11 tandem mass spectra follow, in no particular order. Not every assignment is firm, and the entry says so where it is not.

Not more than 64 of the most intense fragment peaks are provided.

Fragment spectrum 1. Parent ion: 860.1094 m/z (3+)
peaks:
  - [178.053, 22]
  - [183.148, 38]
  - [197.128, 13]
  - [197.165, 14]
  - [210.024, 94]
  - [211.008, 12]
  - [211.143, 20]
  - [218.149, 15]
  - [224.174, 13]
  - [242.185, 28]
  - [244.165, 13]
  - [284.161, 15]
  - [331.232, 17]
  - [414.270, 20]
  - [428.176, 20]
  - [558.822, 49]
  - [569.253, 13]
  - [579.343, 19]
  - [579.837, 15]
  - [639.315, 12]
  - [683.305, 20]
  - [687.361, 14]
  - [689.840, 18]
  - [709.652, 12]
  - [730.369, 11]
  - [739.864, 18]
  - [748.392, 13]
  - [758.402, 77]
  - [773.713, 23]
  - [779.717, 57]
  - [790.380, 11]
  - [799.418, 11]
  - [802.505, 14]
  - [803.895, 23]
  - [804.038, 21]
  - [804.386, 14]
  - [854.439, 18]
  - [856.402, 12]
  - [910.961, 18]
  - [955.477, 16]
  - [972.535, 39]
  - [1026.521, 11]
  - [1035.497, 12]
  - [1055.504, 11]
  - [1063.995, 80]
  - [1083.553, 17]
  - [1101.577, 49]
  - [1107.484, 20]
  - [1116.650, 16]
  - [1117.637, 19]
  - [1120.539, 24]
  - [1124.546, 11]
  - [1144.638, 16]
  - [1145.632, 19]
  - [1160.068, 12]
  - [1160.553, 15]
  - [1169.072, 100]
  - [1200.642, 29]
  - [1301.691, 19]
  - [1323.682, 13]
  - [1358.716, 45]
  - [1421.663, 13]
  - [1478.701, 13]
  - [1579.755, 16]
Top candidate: KLPLGC(cam)SPETHGTVEITPNTDLAK [near certain, 99%]
Modified residues: carbamidomethylation on C6
Elemental formula: C111H184N30O38S
Theoretical neutral mass: 2577.3109 Da
Bond coverage: 14 of 23
Ions assigned:
ion	m/z
y2+	218.149
y3+	331.232
y7+	758.402
y9+	972.535
y10+	1101.577
y11+	1200.642
y12+	1301.691
y13+	1358.716
y14++	748.392
y18++	955.477
y19++	1035.497
y20++	1063.995
y21++	1120.539
y22++	1169.072
y22+++	779.717
b2+	242.185
b10+	1083.553
b12++	639.315
b13++	689.840
b15++	803.895
b17++	910.961
b21++	1124.546
y22-H2O++	1160.068
y22-NH3++	1160.553
b2-H2O+	224.174
b14-H2O++	730.369
precursor-NH3+++	854.439
int(LP-CO)	183.148
int(LP)	211.143
int(PNTD)	428.176
b15++ isotope	804.386

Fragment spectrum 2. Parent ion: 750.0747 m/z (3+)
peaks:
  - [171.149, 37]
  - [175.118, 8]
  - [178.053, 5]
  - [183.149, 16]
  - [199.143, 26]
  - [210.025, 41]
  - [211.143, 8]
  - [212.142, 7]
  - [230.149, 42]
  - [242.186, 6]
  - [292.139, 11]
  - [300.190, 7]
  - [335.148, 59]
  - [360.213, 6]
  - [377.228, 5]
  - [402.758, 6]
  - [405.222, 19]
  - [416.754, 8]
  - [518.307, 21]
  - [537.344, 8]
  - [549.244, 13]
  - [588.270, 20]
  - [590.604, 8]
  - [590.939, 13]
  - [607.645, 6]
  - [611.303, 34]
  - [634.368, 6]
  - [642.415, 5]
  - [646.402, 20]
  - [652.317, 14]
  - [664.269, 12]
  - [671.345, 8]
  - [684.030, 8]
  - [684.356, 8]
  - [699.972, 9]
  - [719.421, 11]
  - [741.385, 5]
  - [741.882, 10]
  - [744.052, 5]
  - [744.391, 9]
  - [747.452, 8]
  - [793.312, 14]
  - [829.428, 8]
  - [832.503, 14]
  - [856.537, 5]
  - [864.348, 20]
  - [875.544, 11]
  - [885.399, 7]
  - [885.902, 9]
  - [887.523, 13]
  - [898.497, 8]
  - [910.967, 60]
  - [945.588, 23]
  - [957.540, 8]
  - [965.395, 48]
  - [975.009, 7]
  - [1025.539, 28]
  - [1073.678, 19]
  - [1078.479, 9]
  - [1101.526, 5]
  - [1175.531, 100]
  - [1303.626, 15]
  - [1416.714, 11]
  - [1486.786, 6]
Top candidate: VVTKPGHIIKPITAEDVDC(cam)R [near certain, 99%]
Modified residues: carbamidomethylation on C19
Elemental formula: C98H166N28O30S
Theoretical neutral mass: 2247.2045 Da
Bond coverage: 15 of 19
Ions assigned:
ion	m/z
y1+	175.118
y2+	335.148
y4+	549.244
y5+	664.269
y6+	793.312
y7+	864.348
y8+	965.395
y9+	1078.479
y10+	1175.531
y10++	588.270
y11+	1303.626
y11++	652.317
y12+	1416.714
y16++	910.967
y17++	975.009
y18++	1025.539
y18+++	684.030
b2+	199.143
b3+	300.190
b7+	719.421
b7++	360.213
b8+	832.503
b8++	416.754
b9+	945.588
b10+	1073.678
b10++	537.344
b12++	642.415
b18++	957.540
a2+	171.149
precursor-NH3+++	744.391
int(PI-CO)	183.149
int(PI)	211.143
int(TK-H2O)	212.142
int(TK)	230.149
int(IK)	242.186
int(PGH)	292.139
int(PGHI)	405.222
int(PGHII)	518.307
int(PGHIIK)	646.402
y18+++ isotope	684.356

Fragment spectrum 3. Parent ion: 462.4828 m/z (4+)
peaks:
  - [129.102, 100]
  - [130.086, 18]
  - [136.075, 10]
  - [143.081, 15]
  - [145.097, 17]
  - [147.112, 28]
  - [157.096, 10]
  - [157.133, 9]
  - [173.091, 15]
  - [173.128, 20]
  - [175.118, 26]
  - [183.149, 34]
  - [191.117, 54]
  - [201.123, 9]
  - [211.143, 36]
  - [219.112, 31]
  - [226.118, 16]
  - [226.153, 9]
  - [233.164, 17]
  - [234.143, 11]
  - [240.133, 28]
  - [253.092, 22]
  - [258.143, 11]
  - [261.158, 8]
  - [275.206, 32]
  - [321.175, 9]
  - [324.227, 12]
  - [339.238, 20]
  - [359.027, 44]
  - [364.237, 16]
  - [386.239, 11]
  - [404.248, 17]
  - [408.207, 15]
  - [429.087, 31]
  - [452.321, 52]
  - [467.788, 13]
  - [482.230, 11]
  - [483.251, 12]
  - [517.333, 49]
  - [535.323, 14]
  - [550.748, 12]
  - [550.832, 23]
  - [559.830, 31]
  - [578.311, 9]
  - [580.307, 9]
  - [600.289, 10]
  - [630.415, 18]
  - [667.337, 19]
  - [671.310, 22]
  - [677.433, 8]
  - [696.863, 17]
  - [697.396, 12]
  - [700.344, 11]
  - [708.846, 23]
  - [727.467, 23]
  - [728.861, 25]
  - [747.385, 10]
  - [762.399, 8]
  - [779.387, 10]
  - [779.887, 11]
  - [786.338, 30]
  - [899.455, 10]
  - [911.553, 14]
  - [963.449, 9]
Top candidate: FAATGSLVHHM(ox)TGLSSSK [near certain, 99%]
Modified residues: oxidation on M11
Elemental formula: C79H127N23O26S
Theoretical neutral mass: 1845.9043 Da
Bond coverage: 11 of 17
Ions assigned:
ion	m/z
y1+	147.112
y2+	234.143
y3+	321.175
y4+	408.207
y6+	578.311
y9+	963.449
y9++	482.230
y11++	600.289
y13++	700.344
y14++	728.861
y15++	779.387
b2+	219.112
y1-H2O+	129.102
y1-NH3+	130.086
y8-CH4SO+	762.399
y9-CH4SO+	899.455
y14-CH4SO++	696.863
y15-CH4SO++	747.385
a2+	191.117
int(GSL-H2O)	240.133
int(GSL)	258.143
y15++ isotope	779.887

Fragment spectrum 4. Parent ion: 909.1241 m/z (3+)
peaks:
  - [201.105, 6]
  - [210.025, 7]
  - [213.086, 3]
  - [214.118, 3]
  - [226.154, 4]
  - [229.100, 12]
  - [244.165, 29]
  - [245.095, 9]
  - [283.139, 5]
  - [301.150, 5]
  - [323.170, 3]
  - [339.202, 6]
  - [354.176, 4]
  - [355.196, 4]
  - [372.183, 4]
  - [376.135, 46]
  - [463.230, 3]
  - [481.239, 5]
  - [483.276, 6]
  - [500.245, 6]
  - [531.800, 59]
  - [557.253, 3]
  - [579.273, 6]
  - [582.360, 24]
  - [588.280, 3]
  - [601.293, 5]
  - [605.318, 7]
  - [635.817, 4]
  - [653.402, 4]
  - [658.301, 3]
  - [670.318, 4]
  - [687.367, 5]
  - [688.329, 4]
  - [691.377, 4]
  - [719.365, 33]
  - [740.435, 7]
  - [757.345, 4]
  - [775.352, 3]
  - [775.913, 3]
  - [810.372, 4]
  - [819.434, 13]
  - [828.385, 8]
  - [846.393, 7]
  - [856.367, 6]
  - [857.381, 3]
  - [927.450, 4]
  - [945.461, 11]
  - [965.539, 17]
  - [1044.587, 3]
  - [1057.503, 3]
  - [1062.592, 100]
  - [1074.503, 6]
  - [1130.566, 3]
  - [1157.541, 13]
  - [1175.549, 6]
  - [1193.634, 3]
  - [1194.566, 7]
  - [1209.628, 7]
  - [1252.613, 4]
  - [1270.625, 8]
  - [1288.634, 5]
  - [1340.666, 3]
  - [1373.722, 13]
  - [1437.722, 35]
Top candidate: AAASAQTSSAVETLPMM(ox)PPQSAPIQPK [very likely, 85%]; else AAASAQTSSAVETLPM(ox)MPPQSAPIQPK [long shot, 15%]
Modified residues: oxidation on M17
Elemental formula: C116H193N31O40S2
Theoretical neutral mass: 2724.3463 Da
Bond coverage: 20 of 26
Ions assigned (first sequence):
ion	m/z
y2+	244.165
y5+	582.360
y6+	653.402
y7+	740.435
y9+	965.539
y9++	483.276
y10+	1062.592
y10++	531.800
y11+	1209.628
y11++	605.318
y12+	1340.666
y13+	1437.722
y13++	719.365
y14++	775.913
b3+	214.118
b4+	301.150
b5+	372.183
b6+	500.245
b7+	601.293
b8+	688.329
b9+	775.352
b10+	846.393
b11+	945.461
b12+	1074.503
b13+	1175.549
b14+	1288.634
y2-H2O+	226.154
y3-NH3+	355.196
y10-H2O+	1044.587
y13-CH4SO+	1373.722
y13-CH4SO++	687.367
b4-H2O+	283.139
b5-H2O+	354.176
b8-H2O+	670.318
b9-H2O+	757.345
b10-H2O+	828.385
b11-H2O+	927.450
b13-H2O+	1157.541
b14-H2O+	1270.625
int(PM-CO)	201.105
int(PM)	229.100
int(M(ox)P)	245.095
int(PPQ)	323.170
int(PIQ)	339.202
int(PMM(ox))	376.135
int(PPQSA)	481.239

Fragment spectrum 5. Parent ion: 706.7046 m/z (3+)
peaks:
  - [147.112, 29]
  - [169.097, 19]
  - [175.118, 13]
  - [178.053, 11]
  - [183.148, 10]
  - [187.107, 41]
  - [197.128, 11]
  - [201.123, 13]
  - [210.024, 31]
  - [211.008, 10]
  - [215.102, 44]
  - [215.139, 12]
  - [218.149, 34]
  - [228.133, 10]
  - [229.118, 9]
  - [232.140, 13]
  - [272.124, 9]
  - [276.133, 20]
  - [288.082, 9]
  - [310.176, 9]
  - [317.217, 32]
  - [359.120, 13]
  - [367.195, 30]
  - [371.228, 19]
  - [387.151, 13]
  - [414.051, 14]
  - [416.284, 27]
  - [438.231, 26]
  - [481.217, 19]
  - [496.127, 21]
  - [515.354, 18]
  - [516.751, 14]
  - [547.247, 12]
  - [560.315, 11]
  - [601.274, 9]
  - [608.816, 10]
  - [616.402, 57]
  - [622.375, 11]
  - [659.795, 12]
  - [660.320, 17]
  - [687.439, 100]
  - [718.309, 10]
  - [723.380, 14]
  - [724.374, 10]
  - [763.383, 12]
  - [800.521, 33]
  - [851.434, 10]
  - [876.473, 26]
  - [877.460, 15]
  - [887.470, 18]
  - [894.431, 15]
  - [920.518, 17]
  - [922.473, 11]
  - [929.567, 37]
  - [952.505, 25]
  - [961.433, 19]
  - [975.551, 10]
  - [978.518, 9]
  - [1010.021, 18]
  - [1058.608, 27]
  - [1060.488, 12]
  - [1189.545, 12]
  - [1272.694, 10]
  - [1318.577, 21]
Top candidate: VDGDALM(ox)KDVEEIATVVVAK [near certain, 99%]
Modified residues: oxidation on M7
Elemental formula: C91H156N22O33S
Theoretical neutral mass: 2117.0926 Da
Bond coverage: 17 of 19
Ions assigned:
ion	m/z
y1+	147.112
y2+	218.149
y3+	317.217
y4+	416.284
y5+	515.354
y6+	616.402
y7+	687.439
y8+	800.521
y9+	929.567
y10+	1058.608
y12+	1272.694
y18++	952.505
y19++	1010.021
b2+	215.102
b3+	272.124
b4+	387.151
b7+	718.309
b9+	961.433
b9++	481.217
b10+	1060.488
b11+	1189.545
b12+	1318.577
b12++	659.795
y2-NH3+	201.123
a2+	187.107
int(VE)	229.118
int(M(ox)K)	276.133
int(DGD)	288.082
int(DGDA)	359.120
int(ATVV)	371.228

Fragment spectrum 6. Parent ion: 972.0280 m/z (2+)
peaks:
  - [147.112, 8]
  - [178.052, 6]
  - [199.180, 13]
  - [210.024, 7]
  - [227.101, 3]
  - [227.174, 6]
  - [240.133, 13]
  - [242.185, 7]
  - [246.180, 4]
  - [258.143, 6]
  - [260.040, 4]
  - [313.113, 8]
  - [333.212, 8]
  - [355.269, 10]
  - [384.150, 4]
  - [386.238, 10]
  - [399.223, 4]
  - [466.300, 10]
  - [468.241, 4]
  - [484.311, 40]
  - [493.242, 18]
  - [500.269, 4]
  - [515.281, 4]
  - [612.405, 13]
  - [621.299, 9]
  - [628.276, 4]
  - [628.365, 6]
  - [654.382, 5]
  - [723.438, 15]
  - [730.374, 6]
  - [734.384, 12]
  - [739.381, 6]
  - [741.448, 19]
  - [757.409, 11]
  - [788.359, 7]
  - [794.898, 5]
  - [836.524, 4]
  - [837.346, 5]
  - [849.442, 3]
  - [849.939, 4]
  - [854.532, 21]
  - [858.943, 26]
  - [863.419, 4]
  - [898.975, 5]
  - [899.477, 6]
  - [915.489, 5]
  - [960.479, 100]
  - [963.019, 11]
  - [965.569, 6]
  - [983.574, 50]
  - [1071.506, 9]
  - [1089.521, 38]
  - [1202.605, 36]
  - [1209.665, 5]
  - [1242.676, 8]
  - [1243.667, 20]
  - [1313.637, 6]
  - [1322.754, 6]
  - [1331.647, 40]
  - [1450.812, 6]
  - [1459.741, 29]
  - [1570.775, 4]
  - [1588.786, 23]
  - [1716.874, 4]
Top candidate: LLKEKELEPELQC(cam)SVK [near certain, 99%]
Modified residues: carbamidomethylation on C13
Elemental formula: C85H147N21O28S
Theoretical neutral mass: 1942.0445 Da
Bond coverage: 15 of 15
Ions assigned:
ion	m/z
y1+	147.112
y2+	246.180
y3+	333.212
y4+	493.242
y5+	621.299
y6+	734.384
y7+	863.419
y8+	960.479
y9+	1089.521
y10+	1202.605
y11+	1331.647
y12+	1459.741
y12++	730.374
y13+	1588.786
y13++	794.898
y14+	1716.874
y14++	858.943
y15++	915.489
b2+	227.174
b3+	355.269
b4+	484.311
b5+	612.405
b6+	741.448
b7+	854.532
b8+	983.574
b10+	1209.665
b11+	1322.754
b12+	1450.812
b14++	849.442
b15++	898.975
y9-H2O+	1071.506
y11-H2O+	1313.637
y13-H2O+	1570.775
y14-H2O++	849.939
b4-H2O+	466.300
b6-H2O+	723.438
b7-H2O+	836.524
b8-H2O+	965.569
a2+	199.180
precursor-H2O++	963.019
int(EP)	227.101
int(KE-H2O)	240.133
int(LK)	242.185
int(KE)	258.143
int(KEK)	386.238
int(PELQ)	468.241
int(EKEL)	500.269
int(KEKE)	515.281
int(PELQC(cam))	628.276
b15++ isotope	899.477

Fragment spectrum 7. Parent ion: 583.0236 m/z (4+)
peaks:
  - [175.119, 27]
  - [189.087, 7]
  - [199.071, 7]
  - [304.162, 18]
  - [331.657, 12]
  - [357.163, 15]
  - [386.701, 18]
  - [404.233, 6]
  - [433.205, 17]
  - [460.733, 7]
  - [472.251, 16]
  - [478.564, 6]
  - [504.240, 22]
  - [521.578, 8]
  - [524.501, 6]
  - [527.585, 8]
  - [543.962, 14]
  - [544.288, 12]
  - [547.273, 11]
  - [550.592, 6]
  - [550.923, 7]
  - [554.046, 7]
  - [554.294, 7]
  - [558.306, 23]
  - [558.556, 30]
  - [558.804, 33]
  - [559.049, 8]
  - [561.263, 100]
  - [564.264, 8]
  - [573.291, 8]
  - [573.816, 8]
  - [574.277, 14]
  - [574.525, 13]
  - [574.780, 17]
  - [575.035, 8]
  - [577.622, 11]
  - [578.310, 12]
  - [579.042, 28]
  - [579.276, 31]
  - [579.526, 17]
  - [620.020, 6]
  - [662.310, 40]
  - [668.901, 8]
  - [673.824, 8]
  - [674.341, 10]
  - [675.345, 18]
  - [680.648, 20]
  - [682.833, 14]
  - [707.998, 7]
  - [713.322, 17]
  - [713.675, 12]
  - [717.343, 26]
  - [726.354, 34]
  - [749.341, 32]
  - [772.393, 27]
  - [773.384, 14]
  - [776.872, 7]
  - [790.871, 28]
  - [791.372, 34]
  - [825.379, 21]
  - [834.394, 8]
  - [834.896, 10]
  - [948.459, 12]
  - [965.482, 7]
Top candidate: unidentified

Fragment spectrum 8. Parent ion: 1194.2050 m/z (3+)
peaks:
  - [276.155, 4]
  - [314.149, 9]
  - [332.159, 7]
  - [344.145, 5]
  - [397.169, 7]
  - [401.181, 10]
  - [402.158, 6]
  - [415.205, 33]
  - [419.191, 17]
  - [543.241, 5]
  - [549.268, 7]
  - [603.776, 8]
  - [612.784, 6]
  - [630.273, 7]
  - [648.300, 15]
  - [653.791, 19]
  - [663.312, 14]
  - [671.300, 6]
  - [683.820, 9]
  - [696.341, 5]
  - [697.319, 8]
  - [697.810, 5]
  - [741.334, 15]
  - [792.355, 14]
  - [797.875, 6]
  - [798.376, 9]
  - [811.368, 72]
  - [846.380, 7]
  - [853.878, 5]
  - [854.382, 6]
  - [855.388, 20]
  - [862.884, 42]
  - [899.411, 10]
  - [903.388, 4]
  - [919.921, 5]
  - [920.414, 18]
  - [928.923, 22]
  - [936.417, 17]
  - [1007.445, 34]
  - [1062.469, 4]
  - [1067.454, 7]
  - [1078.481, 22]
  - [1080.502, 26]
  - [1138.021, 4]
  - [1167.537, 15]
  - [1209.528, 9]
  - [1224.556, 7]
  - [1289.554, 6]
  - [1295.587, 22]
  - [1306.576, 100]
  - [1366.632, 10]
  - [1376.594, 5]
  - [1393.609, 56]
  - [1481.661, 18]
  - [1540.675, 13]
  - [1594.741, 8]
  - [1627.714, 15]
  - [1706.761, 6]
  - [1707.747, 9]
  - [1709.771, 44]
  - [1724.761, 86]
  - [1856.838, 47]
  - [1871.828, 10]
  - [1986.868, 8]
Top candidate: NSGRPPSDPTASGAADLDFPSFSPMASQENC(cam)LEK [near certain, 99%]
Modified residues: carbamidomethylation on C31
Elemental formula: C150H230N42O56S2
Theoretical neutral mass: 3579.5882 Da
Bond coverage: 24 of 33
Ions assigned:
ion	m/z
y2+	276.155
y4+	549.268
y5+	663.312
y5++	332.159
y6+	792.355
y7+	920.414
y8+	1007.445
y9+	1078.481
y10+	1209.528
y11+	1306.576
y11++	653.791
y12+	1393.609
y13+	1540.675
y14+	1627.714
y15+	1724.761
y15++	862.884
y16+	1871.828
y16++	936.417
y17+	1986.868
b4+	415.205
b7+	696.341
b8+	811.368
b11+	1080.502
b12+	1167.537
b13+	1224.556
b13++	612.784
b14+	1295.587
b14++	648.300
b15+	1366.632
b15++	683.820
b16+	1481.661
b16++	741.334
b17+	1594.741
b17++	797.875
b18+	1709.771
b18++	855.388
b19+	1856.838
b19++	928.923
b23++	1138.021
y7-NH3+	903.388
y11-NH3+	1289.554
y15-H2O+	1706.761
y15-NH3+	1707.747
y15-H2O++	853.878
b13-H2O++	603.776
b18-H2O++	846.380
b19-H2O++	919.921
int(DLD)	344.145
int(PPSD)	397.169
int(PSFS)	419.191
b17++ isotope	798.376
y15-H2O++ isotope	854.382

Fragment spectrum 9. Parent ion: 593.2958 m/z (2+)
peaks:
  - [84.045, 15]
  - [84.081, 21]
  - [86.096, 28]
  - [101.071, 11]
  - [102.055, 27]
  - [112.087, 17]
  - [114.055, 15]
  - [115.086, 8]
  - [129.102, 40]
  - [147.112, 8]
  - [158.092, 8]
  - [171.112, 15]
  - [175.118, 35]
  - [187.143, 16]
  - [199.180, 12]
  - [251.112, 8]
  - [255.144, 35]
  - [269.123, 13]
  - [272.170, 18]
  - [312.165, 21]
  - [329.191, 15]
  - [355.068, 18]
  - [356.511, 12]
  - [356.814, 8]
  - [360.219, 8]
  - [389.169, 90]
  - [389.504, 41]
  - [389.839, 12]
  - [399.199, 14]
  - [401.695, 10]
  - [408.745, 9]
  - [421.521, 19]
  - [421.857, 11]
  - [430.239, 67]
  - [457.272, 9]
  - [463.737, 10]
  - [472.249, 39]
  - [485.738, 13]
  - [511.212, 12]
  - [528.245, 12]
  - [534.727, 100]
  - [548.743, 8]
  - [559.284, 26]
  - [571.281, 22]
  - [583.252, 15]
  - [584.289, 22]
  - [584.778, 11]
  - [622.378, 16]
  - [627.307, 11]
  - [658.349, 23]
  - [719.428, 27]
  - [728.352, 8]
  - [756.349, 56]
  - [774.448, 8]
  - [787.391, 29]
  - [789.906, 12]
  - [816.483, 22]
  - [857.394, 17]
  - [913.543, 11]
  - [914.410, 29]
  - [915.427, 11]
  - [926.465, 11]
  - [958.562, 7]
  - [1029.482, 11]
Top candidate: (ac)-AEREVETGPR [near certain, 99%]
Modified residues: acetylation on the N-terminus
Elemental formula: C48H80N16O19
Theoretical neutral mass: 1184.5786 Da
Bond coverage: 9 of 9
Ions assigned:
ion	m/z
y1+	175.118
y2+	272.170
y3+	329.191
y4+	430.239
y5+	559.284
y6+	658.349
y7+	787.391
y8++	472.249
b1+	114.055
b3+	399.199
b5+	627.307
b6+	756.349
b7+	857.394
b8+	914.410
y1-NH3+	158.092
y2-NH3+	255.144
y3-NH3+	312.165
y8-NH3+	926.465
y8-NH3++	463.737
b4-NH3+	511.212
a6+	728.352
precursor-H2O++	584.289
precursor-NH3++	584.778
Imm-E-H2O	84.045
Imm-E	102.055
Imm-R-NH3	112.087
b8+ isotope	915.427

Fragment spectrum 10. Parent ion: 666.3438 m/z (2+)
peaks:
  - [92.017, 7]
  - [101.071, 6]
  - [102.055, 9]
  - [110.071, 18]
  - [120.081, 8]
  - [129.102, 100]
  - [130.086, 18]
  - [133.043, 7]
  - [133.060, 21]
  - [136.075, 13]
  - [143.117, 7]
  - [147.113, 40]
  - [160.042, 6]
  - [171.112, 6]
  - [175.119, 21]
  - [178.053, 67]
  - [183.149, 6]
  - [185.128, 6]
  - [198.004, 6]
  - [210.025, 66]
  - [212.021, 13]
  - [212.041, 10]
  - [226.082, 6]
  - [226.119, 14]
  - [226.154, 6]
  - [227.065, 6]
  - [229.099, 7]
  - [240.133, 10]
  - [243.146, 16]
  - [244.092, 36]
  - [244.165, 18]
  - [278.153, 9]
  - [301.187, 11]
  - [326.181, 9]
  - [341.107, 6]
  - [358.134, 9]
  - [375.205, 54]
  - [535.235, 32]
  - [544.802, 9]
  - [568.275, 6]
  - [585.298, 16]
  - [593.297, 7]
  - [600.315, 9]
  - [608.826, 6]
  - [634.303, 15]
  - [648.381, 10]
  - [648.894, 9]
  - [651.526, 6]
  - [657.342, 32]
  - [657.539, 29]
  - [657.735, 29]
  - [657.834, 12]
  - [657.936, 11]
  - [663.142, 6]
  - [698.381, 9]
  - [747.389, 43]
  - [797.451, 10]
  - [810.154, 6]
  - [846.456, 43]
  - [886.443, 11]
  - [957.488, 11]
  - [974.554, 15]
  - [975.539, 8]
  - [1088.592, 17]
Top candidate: DQNKVLVC(cam)PMK [near certain, 99%]
Modified residues: carbamidomethylation on C8
Elemental formula: C56H98N16O17S2
Theoretical neutral mass: 1330.6737 Da
Bond coverage: 10 of 10
Ions assigned:
ion	m/z
y1+	147.113
y2+	278.153
y3+	375.205
y4+	535.235
y5+	634.303
y6+	747.389
y7+	846.456
y8+	974.554
y9+	1088.592
y9++	544.802
y10++	608.826
b2+	244.092
b3+	358.134
b5+	585.298
b6+	698.381
b7+	797.451
b8+	957.488
b10++	593.297
y1-H2O+	129.102
y1-NH3+	130.086
y10-NH3++	600.315
b2-H2O+	226.082
b2-NH3+	227.065
b3-NH3+	341.107
b5-NH3+	568.275
precursor-H2O++	657.342
precursor-NH3++	657.834
int(PM)	229.099
int(NK)	243.146
Imm-Q	101.071
Imm-C(cam)	133.043

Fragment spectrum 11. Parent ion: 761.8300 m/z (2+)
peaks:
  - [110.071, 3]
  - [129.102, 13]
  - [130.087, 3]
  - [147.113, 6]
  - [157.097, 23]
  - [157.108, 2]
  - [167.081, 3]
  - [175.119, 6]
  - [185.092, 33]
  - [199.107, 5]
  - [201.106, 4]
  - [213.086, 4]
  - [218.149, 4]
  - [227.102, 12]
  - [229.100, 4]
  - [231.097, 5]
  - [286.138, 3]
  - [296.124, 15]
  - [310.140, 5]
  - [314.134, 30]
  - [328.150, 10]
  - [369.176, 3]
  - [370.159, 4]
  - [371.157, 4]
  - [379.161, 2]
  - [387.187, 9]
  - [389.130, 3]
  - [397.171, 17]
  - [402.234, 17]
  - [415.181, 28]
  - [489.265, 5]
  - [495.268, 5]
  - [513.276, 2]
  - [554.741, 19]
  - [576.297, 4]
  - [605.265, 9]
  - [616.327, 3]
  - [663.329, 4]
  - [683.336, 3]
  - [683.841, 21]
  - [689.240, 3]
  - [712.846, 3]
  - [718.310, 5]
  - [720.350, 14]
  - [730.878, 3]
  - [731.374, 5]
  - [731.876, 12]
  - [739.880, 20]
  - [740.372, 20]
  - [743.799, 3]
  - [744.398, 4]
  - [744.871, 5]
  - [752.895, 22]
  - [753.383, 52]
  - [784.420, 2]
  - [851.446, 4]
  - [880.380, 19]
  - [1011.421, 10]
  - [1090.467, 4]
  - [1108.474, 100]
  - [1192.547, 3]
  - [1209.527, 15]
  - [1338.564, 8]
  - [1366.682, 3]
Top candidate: SPETPMC(cam)GSSSPSAK [near certain, 99%]
Modified residues: carbamidomethylation on C7
Elemental formula: C60H99N17O25S2
Theoretical neutral mass: 1521.6439 Da
Bond coverage: 13 of 14
Ions assigned:
ion	m/z
y1+	147.113
y2+	218.149
y4+	402.234
y5+	489.265
y6+	576.297
y7+	663.329
y8+	720.350
y9+	880.380
y10+	1011.421
y11+	1108.474
y11++	554.741
y12+	1209.527
y12++	605.265
y13+	1338.564
y14++	718.310
b2+	185.092
b3+	314.134
b4+	415.181
y1-H2O+	129.102
y1-NH3+	130.087
y11-H2O+	1090.467
b2-H2O+	167.081
b3-H2O+	296.124
b4-H2O+	397.171
a2+	157.097
a3+	286.138
a4+	387.187
int(TP)	199.107
int(PM-CO)	201.106
int(ET-H2O)	213.086
int(PE)	227.102
int(PM)	229.100
int(ET)	231.097
int(PET-H2O)	310.140
int(PET)	328.150
int(PMC(cam))	389.130

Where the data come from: The sample derives from Mus musculus. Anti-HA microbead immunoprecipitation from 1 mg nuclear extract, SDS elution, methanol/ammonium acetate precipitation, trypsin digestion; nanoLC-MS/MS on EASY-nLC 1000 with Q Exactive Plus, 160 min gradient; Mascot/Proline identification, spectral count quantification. Spectra from Q Exactive Plus.